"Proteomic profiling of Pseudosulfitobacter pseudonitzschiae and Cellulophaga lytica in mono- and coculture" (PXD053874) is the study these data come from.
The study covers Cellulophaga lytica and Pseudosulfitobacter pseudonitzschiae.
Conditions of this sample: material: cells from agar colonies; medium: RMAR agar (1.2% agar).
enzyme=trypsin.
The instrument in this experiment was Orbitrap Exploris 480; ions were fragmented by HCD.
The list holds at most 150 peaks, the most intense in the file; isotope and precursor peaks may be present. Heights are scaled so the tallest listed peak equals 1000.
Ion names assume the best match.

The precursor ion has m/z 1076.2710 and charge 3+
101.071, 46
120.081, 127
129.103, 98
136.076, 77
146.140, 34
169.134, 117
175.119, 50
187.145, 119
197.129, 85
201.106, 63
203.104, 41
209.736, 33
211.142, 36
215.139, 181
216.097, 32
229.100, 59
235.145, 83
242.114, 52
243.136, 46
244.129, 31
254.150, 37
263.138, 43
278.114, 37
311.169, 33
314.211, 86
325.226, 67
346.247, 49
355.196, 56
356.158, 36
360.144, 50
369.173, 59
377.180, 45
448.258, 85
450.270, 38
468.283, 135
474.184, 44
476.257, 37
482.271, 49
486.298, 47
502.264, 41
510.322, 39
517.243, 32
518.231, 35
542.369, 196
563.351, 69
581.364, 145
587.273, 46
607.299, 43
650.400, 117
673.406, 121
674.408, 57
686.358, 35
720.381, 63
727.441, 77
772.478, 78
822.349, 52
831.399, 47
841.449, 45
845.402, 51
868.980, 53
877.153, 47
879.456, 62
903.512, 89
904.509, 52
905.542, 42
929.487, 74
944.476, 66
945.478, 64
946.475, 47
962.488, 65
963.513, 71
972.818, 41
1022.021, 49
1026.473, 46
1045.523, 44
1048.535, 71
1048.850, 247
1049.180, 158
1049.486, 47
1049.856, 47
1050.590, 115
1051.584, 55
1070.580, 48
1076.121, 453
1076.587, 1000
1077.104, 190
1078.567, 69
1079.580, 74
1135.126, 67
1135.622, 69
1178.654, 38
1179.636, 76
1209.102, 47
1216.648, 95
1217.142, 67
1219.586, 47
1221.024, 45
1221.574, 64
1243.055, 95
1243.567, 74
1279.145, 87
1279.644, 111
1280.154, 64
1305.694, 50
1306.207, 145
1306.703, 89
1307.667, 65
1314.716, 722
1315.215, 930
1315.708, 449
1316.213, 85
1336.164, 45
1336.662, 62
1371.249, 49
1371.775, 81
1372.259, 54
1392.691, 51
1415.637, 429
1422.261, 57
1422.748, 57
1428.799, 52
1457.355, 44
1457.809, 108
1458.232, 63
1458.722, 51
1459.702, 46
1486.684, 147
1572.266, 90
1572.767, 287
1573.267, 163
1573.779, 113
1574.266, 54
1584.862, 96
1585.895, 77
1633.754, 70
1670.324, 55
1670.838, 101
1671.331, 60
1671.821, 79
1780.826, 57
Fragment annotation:
* 136.076 = Y immonium
* 175.119 = y1+
* 187.145 = a2+
* 197.129 = b2-H2O+
* 215.139 = b2+
* 314.211 = b3+
* 468.283 = b5-H2O+
* 486.298 = b5+
* 581.364 = b6-H2O+
* 650.400 = y5+
* 841.449 = y15-H2O++
* 879.456 = y7+
* 929.487 = y17++
* 1070.580 = precursor-NH3+++
* 1078.567 = y20++
* 1079.580 = y9+
* 1135.126 = y21++
* 1135.622 = y21++ 13C
* 1178.654 = y10+
* 1216.648 = y22++
* 1217.142 = y22++ 13C
* 1305.694 = y24-H2O++
* 1306.207 = y24-NH3++
* 1306.703 = y24-NH3++ 13C
* 1314.716 = y24++
* 1315.215 = y24++ 13C
* 1315.708 = y24++ 13C2
* 1316.213 = y24++ 13C3
* 1371.249 = y25++
* 1428.799 = y12+
* 1584.862 = y14+
ID: TLVATLPVYLNALTGN(+0.98)GVHLVTVNDYLAKR
How sure: 0.90
Matched intensity: 32%; From protein: Protein translocase subunit SecA (secA, F0RFD6); Protein's organism: Cellulophaga lytica